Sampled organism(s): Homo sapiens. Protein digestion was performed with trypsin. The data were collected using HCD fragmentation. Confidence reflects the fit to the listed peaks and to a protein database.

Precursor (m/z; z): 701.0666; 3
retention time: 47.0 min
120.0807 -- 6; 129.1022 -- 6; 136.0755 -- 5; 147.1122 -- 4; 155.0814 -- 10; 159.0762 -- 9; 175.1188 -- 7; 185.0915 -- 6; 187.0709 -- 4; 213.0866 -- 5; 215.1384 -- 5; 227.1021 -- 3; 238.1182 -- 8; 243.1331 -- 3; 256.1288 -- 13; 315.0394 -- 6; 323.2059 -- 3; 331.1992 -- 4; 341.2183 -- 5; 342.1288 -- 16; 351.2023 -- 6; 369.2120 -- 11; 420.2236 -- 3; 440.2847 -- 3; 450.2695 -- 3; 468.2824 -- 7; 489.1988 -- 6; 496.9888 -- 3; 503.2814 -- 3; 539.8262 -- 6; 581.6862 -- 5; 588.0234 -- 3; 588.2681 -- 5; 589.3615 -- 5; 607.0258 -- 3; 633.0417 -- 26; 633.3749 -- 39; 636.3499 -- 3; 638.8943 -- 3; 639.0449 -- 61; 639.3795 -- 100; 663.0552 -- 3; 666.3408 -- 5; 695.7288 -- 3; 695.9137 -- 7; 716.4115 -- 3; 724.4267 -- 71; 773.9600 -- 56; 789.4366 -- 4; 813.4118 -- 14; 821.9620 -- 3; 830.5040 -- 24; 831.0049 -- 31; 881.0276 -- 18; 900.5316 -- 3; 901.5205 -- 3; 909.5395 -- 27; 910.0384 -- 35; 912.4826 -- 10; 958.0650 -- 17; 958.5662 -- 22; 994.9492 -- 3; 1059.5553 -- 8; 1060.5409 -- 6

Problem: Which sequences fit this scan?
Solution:
- DAPGTLVGNVVHSRIISPLR (high)

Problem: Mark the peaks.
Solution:
y(18) 3+ 13C	639.38
y(13) 2+	724.43
y(18) 3+	639.04
y(14) 2+	773.96
y(17) 2+ 13C	910.04
y(15) 2+ 13C	831.00
y(17) 2+	909.54
y(15) 2+	830.50
y(18) 2+ 13C	958.57
y(16) 2+	881.03
y(18) 2+	958.07
a(3)	256.13
internal-PGTL	369.21
a(2)	159.08
y(1)	175.12
y(12) 2+	695.91
internal-PGTLV	468.28
y(9) 2+	539.83
y(10) 2+	589.36
y(6)-NH3 2+	341.22
b(2)	187.07
y(11) 2+	638.89
y(17)-H2O 2+	900.53